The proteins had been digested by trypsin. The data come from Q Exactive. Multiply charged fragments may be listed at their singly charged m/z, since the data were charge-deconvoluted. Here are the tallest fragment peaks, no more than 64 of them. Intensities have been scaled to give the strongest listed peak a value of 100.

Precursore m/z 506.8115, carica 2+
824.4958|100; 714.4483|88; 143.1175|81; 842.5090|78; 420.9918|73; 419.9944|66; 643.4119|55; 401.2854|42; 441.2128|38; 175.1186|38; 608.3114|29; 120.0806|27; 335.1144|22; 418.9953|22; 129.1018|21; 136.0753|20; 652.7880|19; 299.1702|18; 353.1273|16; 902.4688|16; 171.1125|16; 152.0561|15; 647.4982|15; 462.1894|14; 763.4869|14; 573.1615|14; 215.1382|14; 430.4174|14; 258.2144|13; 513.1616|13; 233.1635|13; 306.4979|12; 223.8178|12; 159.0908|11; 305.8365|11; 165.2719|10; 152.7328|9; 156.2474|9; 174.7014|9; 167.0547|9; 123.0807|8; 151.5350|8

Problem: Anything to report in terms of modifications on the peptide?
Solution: No, there is none to report.

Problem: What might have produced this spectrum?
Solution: AVQALELLR (0.99)

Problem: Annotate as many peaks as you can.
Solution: 143.1175 [a2] | 171.1125 [b2] | 175.1186 [y1] | 299.1702 [b3] | 401.2854 [y3] | 643.4119 [y5] | 714.4483 [y6] | 824.4958 [y7-H2O] | 842.5090 [y7]

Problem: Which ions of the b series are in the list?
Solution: b2 and b3.

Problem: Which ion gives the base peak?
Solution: m/z: 824.4958 | Ion: y7-H2O | Description: the last 7 residues (QALELLR), charge 1+ after loss of water

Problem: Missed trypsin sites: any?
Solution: There are none.

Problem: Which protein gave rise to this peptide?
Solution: Protein ALWAYS EARLY 3 (ALY3, Q6A332), residues 986 to 994; it is shared, with other genes numbering 4.